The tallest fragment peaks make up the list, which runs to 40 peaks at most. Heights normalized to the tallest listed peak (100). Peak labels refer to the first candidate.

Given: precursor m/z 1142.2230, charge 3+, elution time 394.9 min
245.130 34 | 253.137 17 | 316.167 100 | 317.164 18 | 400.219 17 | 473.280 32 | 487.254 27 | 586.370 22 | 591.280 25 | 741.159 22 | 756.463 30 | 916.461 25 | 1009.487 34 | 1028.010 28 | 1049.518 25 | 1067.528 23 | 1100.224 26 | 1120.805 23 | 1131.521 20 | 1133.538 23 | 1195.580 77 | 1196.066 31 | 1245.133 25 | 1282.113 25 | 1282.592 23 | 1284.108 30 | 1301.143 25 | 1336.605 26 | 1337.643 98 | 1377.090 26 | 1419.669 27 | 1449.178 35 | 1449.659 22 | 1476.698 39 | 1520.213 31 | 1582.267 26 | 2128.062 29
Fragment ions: y4 473.280 | y5 +I 586.370 | y7 +GI 756.463 | y21(2+) 1195.580 | y22(2+) +V 1245.133 | y24(2+) +GQ 1337.643 | b2 +MI 245.130 | b3 +A 316.167 | b27(2+) 1476.698 | y29-NH3(2+) 1582.267
Candidates, best first:
1. MIAASNYGQVEESDESLELTDEEKGIIANIR - 90%
Calculated monoisotopic mass: 3423.6352 Da; Matched intensity: 41%; Protein: 10-formyltetrahydrofolate dehydrogenase (TRIADDRAFT_37496, B3RUH8); Residues: 320-350

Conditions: The biological material was derived from Trichoplax sp. H2. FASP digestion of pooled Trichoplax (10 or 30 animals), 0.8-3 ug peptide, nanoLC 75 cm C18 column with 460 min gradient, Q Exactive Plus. The sample: material: whole animals. The proteins were cleaved with trypsin. The technique used to fragment the peptides was HCD.